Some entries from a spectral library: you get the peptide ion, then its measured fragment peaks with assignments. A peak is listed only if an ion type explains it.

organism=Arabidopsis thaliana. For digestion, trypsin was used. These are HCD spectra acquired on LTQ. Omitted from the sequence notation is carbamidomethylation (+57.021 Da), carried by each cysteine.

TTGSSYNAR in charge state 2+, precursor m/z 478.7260
136.075  425 "imm Y"
175.108  467 "a2"
175.120  319 "y1"
185.091  167 "b2-18"
203.102  314 "b2"
610.294  208 "y5"
697.325  209 "y6"
754.346  1000 "y7"
Chance of being right: 0.99

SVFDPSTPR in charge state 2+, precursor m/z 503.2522
120.081  420 "imm F"
159.113  1000 "a2"
175.119  283 "y1"
187.107  343 "b2"
255.145  77 "y2-17"
263.104  87 "internal FD"
557.303  920 "y5"
672.328  103 "y6"
819.398  206 "y7"
Chance of being right: 0.99

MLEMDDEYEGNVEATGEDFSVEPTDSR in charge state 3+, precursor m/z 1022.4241
120.081  139 "imm F"
136.075  60 "imm Y"
217.137  218 "a2"
229.118  64 "internal VE"
245.131  163 "b2"
262.150  508 "y2"
302.098  79 "internal GED"
374.174  200 "b3"
403.144  119 "internal TGED"
557.269  70 "y5-18"
575.278  1000 "y5"
686.311  58 "y6-18"
704.319  627 "y6"
803.389  276 "y7"
864.315  73 "b7"
890.421  378 "y8"
1027.370  66 "b8"
1037.492  218 "y9"
1152.516  147 "y10"
1338.577  137 "y12"
1439.629  64 "y13"
Chance of being right: 0.99